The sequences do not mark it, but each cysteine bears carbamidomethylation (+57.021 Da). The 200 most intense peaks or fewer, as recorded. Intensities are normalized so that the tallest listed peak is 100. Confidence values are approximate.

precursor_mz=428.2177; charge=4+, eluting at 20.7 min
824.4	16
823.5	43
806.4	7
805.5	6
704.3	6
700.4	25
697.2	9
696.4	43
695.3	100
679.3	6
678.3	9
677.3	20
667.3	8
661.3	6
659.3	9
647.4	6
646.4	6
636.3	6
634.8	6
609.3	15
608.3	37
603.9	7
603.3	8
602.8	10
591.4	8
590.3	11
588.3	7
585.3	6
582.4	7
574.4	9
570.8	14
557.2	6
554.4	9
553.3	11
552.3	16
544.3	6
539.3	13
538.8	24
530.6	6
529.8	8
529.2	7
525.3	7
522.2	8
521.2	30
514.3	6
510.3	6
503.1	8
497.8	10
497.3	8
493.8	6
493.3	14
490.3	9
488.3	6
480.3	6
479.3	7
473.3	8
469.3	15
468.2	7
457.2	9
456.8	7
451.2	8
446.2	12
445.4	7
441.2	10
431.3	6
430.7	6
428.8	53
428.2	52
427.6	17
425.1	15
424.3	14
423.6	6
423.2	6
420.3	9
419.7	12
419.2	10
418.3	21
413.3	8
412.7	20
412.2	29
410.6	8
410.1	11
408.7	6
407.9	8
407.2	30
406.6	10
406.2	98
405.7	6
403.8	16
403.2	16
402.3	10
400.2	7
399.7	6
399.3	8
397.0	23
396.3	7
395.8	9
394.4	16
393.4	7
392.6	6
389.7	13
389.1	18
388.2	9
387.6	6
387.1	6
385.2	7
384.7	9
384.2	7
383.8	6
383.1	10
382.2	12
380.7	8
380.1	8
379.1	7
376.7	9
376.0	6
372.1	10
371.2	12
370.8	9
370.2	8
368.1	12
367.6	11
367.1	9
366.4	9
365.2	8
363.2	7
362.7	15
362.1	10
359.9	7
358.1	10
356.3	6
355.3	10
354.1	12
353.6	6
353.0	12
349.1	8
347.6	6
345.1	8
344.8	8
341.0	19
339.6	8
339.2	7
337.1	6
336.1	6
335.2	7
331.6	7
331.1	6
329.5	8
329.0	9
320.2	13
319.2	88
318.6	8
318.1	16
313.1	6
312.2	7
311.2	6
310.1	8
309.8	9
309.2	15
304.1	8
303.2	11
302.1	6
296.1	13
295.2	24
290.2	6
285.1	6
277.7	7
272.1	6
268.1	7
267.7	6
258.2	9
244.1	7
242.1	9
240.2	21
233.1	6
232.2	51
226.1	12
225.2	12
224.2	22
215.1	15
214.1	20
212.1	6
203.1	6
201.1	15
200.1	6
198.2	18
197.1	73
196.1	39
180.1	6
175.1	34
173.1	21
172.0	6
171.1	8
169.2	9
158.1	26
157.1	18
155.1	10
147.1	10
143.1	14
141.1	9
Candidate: QLAEKM[Oxidation]GIKSSDSSGR
Match probability: 99%
Also possible: none in contention
Modified residues: oxidation on M6
Chemical formula: C68H120N22O27S
Monoisotopic mass: 1708.8414 Da
Precursor error: +0.2 ppm
Cleavages seen: 11 of 15
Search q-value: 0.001
Protein match: Ocp3 (OCP3, B0F9V8)
Protein positions: 421-436
Taxon: Chlamydomonas reinhardtii
Neutral mass: 1708.842 Da
Peak annotations:
175.1	y1
224.2	b2-H2O
232.2	y2
242.1	b2
295.2	b3-H2O
319.2	y3
406.2	y4
412.2	y8^2
497.3	y10^2
521.2	y5
522.2	y5 M+1
570.8	y11^2
590.3	y6-H2O
608.3	y6
609.3	y6 M+1
695.3	y7
700.4	b6-NH3
823.5	y8
824.4	y8 M+1

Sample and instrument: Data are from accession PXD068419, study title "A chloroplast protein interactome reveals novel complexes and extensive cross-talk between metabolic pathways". Species sampled: Chlamydomonas reinhardtii. Experimental condition: material: cells; genotype: expressing Venus-3xFLAG-tagged chloroplast protein; treatment: anti-FLAG affinity purification; medium: TP medium, air bubbling, 150 umol photons m-2 s-1 light; extract: FLAG pull-down eluate, in-gel tryptic digest. The protein sample was treated with trypsin for digestion. Measured on Orbitrap Fusion Lumos. Fragments were measured at unit resolution, so match them within 0.5 m/z.